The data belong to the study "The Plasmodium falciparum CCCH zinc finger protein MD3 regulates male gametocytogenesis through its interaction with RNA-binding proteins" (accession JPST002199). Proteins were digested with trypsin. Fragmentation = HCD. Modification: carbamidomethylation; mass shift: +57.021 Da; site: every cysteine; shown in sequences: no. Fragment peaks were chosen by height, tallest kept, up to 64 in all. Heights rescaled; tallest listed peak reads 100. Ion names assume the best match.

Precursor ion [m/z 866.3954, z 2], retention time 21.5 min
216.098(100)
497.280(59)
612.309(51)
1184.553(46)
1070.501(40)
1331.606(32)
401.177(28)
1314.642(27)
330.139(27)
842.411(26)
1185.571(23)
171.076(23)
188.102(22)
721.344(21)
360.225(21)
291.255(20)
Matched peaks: {"188.102": "a2", "216.098": "b2", "330.139": "b3", "360.225": "y3", "401.177": "b4", "497.280": "y4", "612.309": "y5", "842.411": "y7", "1070.501": "y9", "1184.553": "y10", "1331.606": "y11"}
Best candidate: NTNAFNNNMVDHNVK 0.99
Molecular formula: C71H110N24O25S
Theoretical neutral mass: 1730.7795 Da
Order not fixed by the main ion series: N1-T2, M9-V10, N13-K15